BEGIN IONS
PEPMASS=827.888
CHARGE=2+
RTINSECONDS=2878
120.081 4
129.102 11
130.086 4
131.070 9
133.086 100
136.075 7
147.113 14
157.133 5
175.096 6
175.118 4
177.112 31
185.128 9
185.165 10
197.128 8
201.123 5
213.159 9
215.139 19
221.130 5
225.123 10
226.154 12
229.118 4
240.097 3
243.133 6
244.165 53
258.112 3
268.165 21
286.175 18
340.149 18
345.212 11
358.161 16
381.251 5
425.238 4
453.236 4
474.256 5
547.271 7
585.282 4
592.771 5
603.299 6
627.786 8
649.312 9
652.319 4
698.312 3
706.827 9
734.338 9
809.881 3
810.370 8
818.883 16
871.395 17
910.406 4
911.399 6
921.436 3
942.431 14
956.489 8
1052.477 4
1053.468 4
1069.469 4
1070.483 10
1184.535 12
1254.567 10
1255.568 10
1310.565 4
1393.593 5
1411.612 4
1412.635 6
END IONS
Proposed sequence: ELDLNQAHMEETPK
Posterior probability: 99%
Formula: C69H111N19O26S
Monoisotopic mass: 1653.7668 Da
Source protein: Maternal embryonic leucine zipper kinase (MELK, Q14680)
Organism: Homo sapiens
Precursor neutral mass: 1653.761 Da
Specificity: one end was not made by the enzyme
Stretches of unproven order: E1-L2
Marked peaks: 147.113 -> y1, 244.165 -> y2, 345.212 -> y3, 474.256 -> y4, 603.299 -> y5, 734.338 -> y6, 871.395 -> y7, 942.431 -> y8, 1070.483 -> y9, 1184.535 -> y10, 592.771 -> y10++, 649.312 -> y11++, 1412.635 -> y12, 706.827 -> y12++, 243.133 -> b2, 358.161 -> b3, 585.282 -> b5, 921.436 -> b8, 1052.477 -> b9, 1310.565 -> b11, 1411.612 -> b12, 129.102 -> y1-H2O, 130.086 -> y1-NH3, 226.154 -> y2-H2O, 1053.468 -> y9-NH3, 698.312 -> y12-NH3++, 225.123 -> b2-H2O, 340.149 -> b3-H2O, 453.236 -> b4-H2O, 1393.593 -> b12-H2O, 215.139 -> a2, 818.883 -> parent-H2O++, 201.123 -> LD-CO internal, 229.118 -> LD internal

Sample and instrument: Source organism: Homo sapiens. Experimental condition: strain: HEK293T; material: cell lysate; extract: anti-FLAG immunoprecipitate, 3×FLAG peptide eluate; time: 48 h after transfection. Digestion protease: trypsin. Fragmentation was carried out by HCD, with Q Exactive HF as the instrument.